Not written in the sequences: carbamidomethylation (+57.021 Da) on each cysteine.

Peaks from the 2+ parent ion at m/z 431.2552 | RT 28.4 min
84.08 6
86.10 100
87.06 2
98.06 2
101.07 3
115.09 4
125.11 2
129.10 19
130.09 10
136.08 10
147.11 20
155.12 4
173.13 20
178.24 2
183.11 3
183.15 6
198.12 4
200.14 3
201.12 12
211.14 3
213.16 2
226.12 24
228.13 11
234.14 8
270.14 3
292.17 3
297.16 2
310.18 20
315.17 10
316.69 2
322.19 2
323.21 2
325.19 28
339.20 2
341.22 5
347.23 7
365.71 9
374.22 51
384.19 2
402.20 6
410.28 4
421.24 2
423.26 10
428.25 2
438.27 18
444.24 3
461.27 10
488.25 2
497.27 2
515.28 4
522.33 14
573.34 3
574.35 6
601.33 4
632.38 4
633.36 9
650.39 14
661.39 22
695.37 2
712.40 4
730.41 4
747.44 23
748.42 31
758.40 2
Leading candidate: LSSINLSK
ID confidence: possible
Could also be: LSSLNLSK, possible
The I/L forms fit the peaks equally well.
Measured neutral mass: 860.496 Da
Assignments (first sequence): {"147.11": "y1 +K", "234.14": "y2 +S", "347.23": "y3 +L", "461.27": "y4 +N", "574.35": "y5 +I", "661.39": "y6 +S", "748.42": "y7 +S", "201.12": "b2 +LS", "515.28": "b5 +SIN", "129.10": "y1-H2O", "130.09": "y1-NH3", "444.24": "y4-NH3", "322.19": "y6-H2O++", "730.41": "y7-H2O", "365.71": "y7-H2O++", "183.11": "b2-H2O", "270.14": "b3-H2O", "497.27": "b5-H2O", "173.13": "a2", "200.14": "internal-IN-CO", "228.13": "internal-IN", "297.16": "internal-SIN-H2O", "315.17": "internal-SIN", "341.22": "internal-INL", "402.20": "internal-SSIN", "428.25": "internal-SINL", "84.08": "imm. K-NH3", "86.10": "imm. L/I", "87.06": "imm. N"}

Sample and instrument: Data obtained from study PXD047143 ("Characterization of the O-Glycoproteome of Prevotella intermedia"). Sample source (organism): Prevotella intermedia ATCC 25611 = DSM 20706. Conditions of this sample: strain: ATCC 25611. The proteins underwent trypsin digestion. Instrument of acquisition: Orbitrap Fusion Lumos.